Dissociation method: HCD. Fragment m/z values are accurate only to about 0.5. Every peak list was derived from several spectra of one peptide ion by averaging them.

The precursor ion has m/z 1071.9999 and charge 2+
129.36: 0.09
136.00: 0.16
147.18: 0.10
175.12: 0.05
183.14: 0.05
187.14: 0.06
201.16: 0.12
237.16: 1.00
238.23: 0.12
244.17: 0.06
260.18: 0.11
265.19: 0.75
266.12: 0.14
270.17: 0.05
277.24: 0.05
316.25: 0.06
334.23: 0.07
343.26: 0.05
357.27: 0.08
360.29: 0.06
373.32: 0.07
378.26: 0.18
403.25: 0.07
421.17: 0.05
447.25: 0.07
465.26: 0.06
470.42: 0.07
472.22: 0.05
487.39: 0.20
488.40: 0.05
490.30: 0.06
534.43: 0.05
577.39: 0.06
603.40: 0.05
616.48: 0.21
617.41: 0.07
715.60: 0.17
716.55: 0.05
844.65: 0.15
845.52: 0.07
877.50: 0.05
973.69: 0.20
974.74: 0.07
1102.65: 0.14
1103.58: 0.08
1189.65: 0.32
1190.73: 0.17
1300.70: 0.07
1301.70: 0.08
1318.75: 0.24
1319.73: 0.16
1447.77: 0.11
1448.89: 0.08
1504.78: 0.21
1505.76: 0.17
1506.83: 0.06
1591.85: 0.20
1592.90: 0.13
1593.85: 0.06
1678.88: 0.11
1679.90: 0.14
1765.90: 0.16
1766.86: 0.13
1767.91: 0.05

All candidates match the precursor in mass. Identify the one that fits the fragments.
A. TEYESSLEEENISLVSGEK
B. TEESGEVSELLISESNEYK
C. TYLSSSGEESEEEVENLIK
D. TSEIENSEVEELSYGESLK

The peptide is TYLSSSGEESEEEVENLIK (C). How many b and y ions match? 1 for A, 3 for B, 19 for C and 4 for D.

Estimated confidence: secure
Fragment ions:
- y1, 147.18
- y2, 260.18
- y3, 373.32
- y4, 487.39
- y5, 616.48
- y6, 715.60
- y7, 844.65
- y8, 973.69
- y9, 1102.65
- y10, 1189.65
- y11, 1318.75
- y12, 1447.77
- y13, 1504.78
- y14, 1591.85
- y15, 1678.88
- y16, 1765.90
- b2, 265.19
- b3, 378.26
- b4, 465.26
- y4-NH3, 470.42
- y11-H2O, 1300.70
- y11-NH3, 1301.70
- b3-H2O, 360.29
- b4-H2O, 447.25
- b5-H2O, 534.43
- a2, 237.16
- imm(Y), 136.00
- y4 iso1, 488.40
- y5 iso1, 617.41
- y6 iso1, 716.55
- y7 iso1, 845.52
- y8 iso1, 974.74
- y9 iso1, 1103.58
- y10 iso1, 1190.73
- y11 iso1, 1319.73
- y12 iso1, 1448.89
- y13 iso1, 1505.76
- y14 iso1, 1592.90
- y15 iso1, 1679.90
- y16 iso1, 1766.86